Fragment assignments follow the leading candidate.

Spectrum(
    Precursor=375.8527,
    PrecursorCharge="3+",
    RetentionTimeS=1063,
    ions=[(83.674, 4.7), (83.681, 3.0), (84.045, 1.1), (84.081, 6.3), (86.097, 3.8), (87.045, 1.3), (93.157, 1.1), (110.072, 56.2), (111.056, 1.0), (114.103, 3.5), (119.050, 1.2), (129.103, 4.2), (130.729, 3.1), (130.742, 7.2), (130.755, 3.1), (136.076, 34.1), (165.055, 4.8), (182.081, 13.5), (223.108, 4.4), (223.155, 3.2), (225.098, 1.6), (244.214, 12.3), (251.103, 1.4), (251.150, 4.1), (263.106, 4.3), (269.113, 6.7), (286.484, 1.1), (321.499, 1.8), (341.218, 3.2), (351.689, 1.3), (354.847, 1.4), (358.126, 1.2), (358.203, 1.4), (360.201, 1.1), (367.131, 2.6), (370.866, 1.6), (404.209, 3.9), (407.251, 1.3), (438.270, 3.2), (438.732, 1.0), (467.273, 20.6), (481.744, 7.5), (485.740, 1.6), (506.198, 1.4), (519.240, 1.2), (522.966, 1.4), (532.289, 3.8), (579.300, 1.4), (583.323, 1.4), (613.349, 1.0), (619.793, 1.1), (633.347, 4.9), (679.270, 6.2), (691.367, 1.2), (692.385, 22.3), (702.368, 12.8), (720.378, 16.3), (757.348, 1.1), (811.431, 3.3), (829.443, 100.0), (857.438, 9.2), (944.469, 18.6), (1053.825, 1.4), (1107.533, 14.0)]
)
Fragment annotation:
a7	829.443
immonium H	110.072
immonium Y	136.076
a6	692.385
b8	944.469
b6	720.378
y1	182.081
b6-18	702.368
b7	857.438
y2	269.113
b5	633.347
b2	251.150
immonium L/I	86.097
a2	223.155
y8-18(2+)	485.740
int. SH	225.098
y2-18	251.103
b3	407.251
b6-18(2+)	351.689
immonium E-18	84.045
Ranking:
- HLRPESHSY - 0.99
Formula: C49H72N16O15
Monoisotopic mass: 1124.5363 Da
Source protein: Nuclear receptor corepressor 2 (NCOR2, Q9Y618)
Residues: 83-91
Species: Homo sapiens
Precursor neutral mass: 1124.536 Da

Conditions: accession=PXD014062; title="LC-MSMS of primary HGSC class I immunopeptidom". The sample was obtained from Homo sapiens. The sample: material: ovarian tumor tissue; clinical group: high-grade serous ovarian carcinoma; extract: MHC class I immunoprecipitated peptides (W6/32). There was no protease digestion in this experiment. Spectra from Q Exactive HF.